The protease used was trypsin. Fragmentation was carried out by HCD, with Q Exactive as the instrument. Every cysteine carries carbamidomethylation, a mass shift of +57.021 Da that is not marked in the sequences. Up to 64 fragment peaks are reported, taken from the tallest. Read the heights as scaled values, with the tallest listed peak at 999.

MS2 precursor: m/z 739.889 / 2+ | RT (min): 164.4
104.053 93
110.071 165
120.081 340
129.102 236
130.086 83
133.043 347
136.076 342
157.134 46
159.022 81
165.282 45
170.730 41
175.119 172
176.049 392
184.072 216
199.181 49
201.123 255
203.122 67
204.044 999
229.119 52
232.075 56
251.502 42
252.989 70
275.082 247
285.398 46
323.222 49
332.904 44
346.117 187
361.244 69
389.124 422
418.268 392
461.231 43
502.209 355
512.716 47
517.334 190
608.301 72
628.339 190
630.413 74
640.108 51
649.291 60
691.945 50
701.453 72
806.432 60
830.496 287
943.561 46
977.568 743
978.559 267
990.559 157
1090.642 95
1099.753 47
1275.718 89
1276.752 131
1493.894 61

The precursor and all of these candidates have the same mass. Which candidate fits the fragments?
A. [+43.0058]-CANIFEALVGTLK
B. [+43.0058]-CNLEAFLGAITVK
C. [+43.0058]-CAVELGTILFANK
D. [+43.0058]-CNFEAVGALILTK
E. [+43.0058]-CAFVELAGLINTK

A fits best. Count the b and y ions that match: 13 for A, 3 for B, 3 for C, 3 for D and 3 for E.

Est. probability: 0.90
Interpreted peaks: 361.244 = y3 | 418.268 = y4 | 517.334 = y5 | 630.413 = y6 | 701.453 = y7 | 830.496 = y8 | 977.568 = y9 | 1090.642 = y10 | 1275.718 = y12 | 204.044 = b1 | 275.082 = b2 | 389.124 = b3 | 502.209 = b4 | 129.102 = y1-H2O | 130.086 = y1-NH3 | 176.049 = a1 | 120.081 = F immonium | 133.043 = C(cam) immonium